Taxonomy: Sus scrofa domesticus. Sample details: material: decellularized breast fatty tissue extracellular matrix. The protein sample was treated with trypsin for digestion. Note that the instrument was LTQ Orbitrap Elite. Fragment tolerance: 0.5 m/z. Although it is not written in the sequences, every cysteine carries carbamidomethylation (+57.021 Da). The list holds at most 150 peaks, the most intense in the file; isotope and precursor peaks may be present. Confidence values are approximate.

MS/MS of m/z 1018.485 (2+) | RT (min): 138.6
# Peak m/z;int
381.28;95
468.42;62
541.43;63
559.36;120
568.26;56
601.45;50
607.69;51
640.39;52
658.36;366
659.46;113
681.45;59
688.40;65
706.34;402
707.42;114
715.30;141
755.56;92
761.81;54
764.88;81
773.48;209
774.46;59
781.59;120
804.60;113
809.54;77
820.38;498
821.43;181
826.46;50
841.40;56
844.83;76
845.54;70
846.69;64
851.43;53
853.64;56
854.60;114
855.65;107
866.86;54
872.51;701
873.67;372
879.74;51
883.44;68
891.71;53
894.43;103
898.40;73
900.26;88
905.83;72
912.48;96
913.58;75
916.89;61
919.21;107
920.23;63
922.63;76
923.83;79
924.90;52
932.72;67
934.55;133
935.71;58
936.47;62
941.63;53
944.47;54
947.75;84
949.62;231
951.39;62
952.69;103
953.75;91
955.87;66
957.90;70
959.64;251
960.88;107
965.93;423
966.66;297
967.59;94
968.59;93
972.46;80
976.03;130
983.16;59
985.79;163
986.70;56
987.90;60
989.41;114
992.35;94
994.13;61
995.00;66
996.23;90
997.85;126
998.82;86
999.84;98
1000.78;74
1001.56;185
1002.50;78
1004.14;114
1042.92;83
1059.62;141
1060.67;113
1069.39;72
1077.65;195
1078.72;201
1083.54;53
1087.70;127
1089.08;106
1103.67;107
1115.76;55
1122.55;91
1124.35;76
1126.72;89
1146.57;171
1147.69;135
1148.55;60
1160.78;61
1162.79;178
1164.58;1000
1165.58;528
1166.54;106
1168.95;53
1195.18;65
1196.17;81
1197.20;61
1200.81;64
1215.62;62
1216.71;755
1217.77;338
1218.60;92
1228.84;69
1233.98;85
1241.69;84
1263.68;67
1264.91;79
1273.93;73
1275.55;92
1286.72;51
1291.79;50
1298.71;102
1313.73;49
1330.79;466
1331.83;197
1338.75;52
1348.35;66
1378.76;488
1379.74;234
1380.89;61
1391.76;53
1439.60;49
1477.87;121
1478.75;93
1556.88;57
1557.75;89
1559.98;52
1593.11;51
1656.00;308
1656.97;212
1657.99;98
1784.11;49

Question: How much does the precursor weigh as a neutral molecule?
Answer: From (m/z − 1.00728) × 2 we get 2034.955 Da.

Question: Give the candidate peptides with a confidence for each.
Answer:
#1 VTCVVVDVSQENPEVQFS	0.99

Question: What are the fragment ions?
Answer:
381.28,y3
541.43,b5-H2O
559.36,b5
640.39,b6-H2O
658.36,b6
659.46,b6 13C
688.40,y6-H2O
706.34,y6
707.42,y6 13C
755.56,b7-H2O
773.48,b7
774.46,b7 13C
820.38,y7
821.43,y7 13C
854.60,b8-H2O
872.51,b8
873.67,b8 13C
941.63,b9-H2O
949.62,y8
959.64,b9
1059.62,y9-H2O or a10
1077.65,y9
1087.70,b10
1146.57,y10-H2O
1147.69,y10-H2O 13C
1164.58,y10
1165.58,y10 13C
1216.71,b11
1217.77,b11 13C
1263.68,y11
1313.73,b12-NH3
1330.79,b12
1331.83,b12 13C
1378.76,y12
1379.74,y12 13C
1477.87,y13
1478.75,y13 13C
1556.88,b14
1656.00,b15
1656.97,b15 13C
1784.11,b16

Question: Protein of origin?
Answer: Ig-like domain-containing protein (A0A4X1U2H9), residues 208 to 225 (shared; other genes: 23).

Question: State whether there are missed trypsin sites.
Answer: Count: 0.

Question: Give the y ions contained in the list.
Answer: y3, y6, y7, y8, y9, y10, y11, y12 and y13.